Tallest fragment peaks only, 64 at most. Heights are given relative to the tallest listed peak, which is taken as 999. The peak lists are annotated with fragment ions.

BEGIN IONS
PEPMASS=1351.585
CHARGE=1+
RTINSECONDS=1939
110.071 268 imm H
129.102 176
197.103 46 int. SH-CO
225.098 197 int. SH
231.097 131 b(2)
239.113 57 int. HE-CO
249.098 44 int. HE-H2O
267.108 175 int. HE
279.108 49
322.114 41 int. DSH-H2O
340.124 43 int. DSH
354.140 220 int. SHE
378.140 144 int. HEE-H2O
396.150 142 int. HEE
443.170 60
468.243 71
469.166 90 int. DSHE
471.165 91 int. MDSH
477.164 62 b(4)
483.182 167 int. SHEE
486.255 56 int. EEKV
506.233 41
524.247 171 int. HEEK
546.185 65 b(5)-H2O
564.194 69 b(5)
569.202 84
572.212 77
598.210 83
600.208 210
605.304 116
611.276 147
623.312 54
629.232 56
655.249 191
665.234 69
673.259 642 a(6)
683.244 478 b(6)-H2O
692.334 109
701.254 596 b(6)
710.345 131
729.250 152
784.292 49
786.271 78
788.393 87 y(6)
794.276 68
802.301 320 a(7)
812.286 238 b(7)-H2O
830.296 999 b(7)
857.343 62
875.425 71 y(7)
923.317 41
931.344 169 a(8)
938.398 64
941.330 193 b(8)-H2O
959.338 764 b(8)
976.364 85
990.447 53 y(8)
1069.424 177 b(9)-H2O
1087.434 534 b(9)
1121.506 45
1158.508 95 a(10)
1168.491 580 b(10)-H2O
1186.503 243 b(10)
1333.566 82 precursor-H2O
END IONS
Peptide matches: {"TEMDSHEEKVF": "confident"}
Modified residues: none; Explained intensity: 78%; Cleavages seen: 9 of 10; Source protein: Coatomer subunit delta (ARCN1, P48444); Residues: 134-144; Observed mass: 1350.578 Da; Order not shown by the fragments: T1-E2

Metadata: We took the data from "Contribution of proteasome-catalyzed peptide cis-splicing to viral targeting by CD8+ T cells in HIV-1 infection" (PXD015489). Sample origin: Homo sapiens. The samples were not digested with a protease. The spectra were recorded on Orbitrap Fusion Lumos.